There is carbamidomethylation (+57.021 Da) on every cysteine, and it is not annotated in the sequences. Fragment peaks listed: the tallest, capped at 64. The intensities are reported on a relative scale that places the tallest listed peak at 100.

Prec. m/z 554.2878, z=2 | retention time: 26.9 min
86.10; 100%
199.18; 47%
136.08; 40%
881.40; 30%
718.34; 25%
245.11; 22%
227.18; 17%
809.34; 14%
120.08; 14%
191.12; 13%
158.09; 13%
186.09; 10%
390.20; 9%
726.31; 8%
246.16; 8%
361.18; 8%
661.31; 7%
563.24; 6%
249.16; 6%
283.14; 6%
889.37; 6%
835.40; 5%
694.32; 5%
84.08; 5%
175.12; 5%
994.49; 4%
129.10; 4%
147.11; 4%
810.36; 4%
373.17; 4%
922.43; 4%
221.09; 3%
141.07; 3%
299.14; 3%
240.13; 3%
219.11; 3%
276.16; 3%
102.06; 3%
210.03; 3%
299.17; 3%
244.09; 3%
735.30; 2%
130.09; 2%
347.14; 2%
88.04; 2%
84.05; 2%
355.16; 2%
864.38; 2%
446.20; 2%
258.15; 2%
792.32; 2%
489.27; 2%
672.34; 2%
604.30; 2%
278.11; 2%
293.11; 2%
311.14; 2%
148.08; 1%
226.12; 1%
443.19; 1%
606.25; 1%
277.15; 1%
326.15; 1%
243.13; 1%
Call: ILYGGS[Formyl]VNEK - 90%
Mods: formylation on S6; Bonds covered: 9 of 9; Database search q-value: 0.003; Taxon: Gibberella zeae; Measured neutral mass: 1106.561 Da; Order not shown by the fragments: none
Assigned peaks: 84.05 is imm E-18 | 84.08 is imm K-17 | 86.10 is imm L/I | 102.06 is imm E | 129.10 is y1-18 | 130.09 is y1-17 | 136.08 is imm Y | 147.11 is y1 | 199.18 is a2 | 221.09 is internal YG | 227.18 is b2 | 244.09 is internal NE | 249.16 is internal LY-28 | 258.15 is y2-18 | 276.16 is y2 | 277.15 is internal LY | 278.11 is internal YGG | 373.17 is y3-17 | 390.20 is y3 | 489.27 is y4 | 604.30 is y5 | 661.31 is y6 | 718.34 is y7 | 864.38 is y8-17 | 881.40 is y8 | 994.49 is y9

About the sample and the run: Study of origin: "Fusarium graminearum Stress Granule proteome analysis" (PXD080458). The origin of the sample is Fusarium graminearum. The study characterises heat shock-induced stress granule-like structures in the wheat pathogen Fusarium graminearum, using purification followed by RNA-seq and proteomics. Proteins in the stress granule-enriched fraction were compared with whole-cell lysate under heat shock to find putative stress granule components, such as the mRNA export factor FgYra1. The sample: extract: stress granule-enriched fraction. Protein cleavage by trypsin. Acquisition instrument: Q Exactive.